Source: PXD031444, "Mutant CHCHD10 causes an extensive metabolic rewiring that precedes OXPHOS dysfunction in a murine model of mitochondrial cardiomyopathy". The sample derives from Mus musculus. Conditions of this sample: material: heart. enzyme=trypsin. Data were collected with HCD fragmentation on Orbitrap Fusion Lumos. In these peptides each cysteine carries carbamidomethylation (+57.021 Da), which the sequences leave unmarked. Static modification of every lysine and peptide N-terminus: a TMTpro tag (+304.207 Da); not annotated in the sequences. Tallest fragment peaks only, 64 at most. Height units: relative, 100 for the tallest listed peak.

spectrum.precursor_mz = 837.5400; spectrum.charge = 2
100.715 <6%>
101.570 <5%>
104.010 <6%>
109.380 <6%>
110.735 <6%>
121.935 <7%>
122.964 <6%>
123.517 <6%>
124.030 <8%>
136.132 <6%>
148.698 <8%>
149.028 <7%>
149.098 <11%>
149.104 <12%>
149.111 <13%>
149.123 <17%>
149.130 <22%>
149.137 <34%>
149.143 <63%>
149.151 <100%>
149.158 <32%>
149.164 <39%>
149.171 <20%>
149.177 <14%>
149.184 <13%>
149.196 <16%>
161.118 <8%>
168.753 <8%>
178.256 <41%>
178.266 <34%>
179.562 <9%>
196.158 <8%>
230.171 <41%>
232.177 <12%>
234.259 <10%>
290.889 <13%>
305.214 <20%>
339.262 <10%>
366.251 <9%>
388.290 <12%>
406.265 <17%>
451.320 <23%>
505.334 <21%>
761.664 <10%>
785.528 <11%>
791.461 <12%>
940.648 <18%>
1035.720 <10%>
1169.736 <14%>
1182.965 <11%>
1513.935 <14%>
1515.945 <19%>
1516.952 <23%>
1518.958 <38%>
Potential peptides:
1. TVTQGKK: highly likely, 90%
PTMs: only the fixed ones; Molecular formula: C56[13C]21H135N13[15N]6O20; Calculated monoisotopic mass: 1673.0657 Da; Error: -0.2 ppm; Intensity explained: 13%; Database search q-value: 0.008; Species: Mus musculus
Annotation: {"305.214": "tag ion", "406.265": "b1", "451.320": "y1", "505.334": "b2", "791.461": "b5", "940.648": "y3", "1169.736": "y5"}